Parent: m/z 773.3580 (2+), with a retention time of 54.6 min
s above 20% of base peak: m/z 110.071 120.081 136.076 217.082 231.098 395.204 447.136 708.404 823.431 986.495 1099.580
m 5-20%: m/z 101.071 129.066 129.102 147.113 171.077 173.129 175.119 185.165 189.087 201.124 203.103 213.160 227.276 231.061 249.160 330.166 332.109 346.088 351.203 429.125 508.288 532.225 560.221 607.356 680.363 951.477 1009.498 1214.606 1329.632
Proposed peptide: TDDDLYDTVIGYR 0.99
PTMs: none; Molecular formula: C67H100N16O26; Monoisotopic mass: 1544.6995 Da; Precursor error: +1.3 ppm; Explained intensity: 73%; Backbone bonds with an ion: 10 of 12; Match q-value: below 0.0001
Interpreted peaks:
136.08  Y immonium
173.13  internal TV-CO
175.12  y1
185.17  internal VI-CO
189.09  a2
201.12  internal TV
213.16  internal VI
217.08  b2
231.06  internal DD
332.11  b3
346.09  internal DDD
395.20  y3
429.13  b4-H2O
447.14  b4
508.29  y4
532.23  a5
560.22  b5
607.36  y5
708.40  y6
823.43  y7
986.50  y8
1099.58  y9
1214.61  y10
1329.63  y11

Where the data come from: The peptides come from proteins digested with trypsin. Fragmentation method: HCD.